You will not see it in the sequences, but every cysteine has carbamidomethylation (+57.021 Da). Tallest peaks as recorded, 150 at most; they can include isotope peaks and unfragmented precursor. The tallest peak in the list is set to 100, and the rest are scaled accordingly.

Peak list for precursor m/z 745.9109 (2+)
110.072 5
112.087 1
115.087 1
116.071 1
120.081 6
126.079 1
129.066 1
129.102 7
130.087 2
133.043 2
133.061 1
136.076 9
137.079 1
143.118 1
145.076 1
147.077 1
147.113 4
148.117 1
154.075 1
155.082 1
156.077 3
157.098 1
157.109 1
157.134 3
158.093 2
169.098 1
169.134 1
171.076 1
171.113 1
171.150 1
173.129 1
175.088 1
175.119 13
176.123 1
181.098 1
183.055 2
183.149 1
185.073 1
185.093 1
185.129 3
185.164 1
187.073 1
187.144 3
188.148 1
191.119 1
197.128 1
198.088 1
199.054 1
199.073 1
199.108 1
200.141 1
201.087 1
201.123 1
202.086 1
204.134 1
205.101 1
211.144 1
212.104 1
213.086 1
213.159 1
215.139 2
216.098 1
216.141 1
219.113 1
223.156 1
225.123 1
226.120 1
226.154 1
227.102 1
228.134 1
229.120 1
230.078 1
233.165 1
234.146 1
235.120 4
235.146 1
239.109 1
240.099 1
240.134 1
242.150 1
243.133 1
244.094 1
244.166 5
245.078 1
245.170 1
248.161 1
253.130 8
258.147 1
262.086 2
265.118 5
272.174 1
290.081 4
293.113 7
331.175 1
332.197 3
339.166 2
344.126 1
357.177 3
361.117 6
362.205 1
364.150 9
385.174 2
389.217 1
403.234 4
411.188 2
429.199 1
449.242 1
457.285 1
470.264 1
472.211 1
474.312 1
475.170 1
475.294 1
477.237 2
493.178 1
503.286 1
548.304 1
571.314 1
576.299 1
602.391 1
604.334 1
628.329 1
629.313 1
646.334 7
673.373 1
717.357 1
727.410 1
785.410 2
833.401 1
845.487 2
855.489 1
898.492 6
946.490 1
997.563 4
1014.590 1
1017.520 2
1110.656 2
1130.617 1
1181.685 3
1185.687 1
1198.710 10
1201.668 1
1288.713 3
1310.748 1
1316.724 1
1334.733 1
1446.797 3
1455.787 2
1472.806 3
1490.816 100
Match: YEALVLRPAATMR (confidence 90%)
Modified residues: none | Calculated monoisotopic mass: 1489.8075 Da | Mass error: -0.2 ppm | Backbone bonds with an ion: 6 of 12 | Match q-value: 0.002 | Order not fixed by the main ion series: Y1-E2, L6-R7, P8-M12
Fragment assignments: immonium R-17 112.087, immonium Y 136.076, immonium Y 13C 137.079, y1-18 157.109, y1-17 158.093, y1 175.119, y1 13C 176.123, internal PAA 240.134, a2 265.118, b2 293.113, b3 364.150, a4 449.242, b4 477.237, b5 576.299, y6-18 628.329, y6-17 629.313, y6 646.334, y7-17 785.410, b7 845.487, y8-17 898.492, y9-17 997.563, y9 1014.590, y10-17 1110.656, y11-17 1181.685, y11 1198.710, p 1490.816

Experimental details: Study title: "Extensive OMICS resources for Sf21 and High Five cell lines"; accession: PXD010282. The study covers Spodoptera frugiperda and Trichoplusia ni. Sample conditions: strain: Sf21; material: cells; extract: tryptic peptides, high pH reversed-phase prefractionated; method: MaxQuant Andromeda peak list, HCD FTMS. The digesting enzyme was trypsin. Note that fragments of known charge are reported as if singly charged.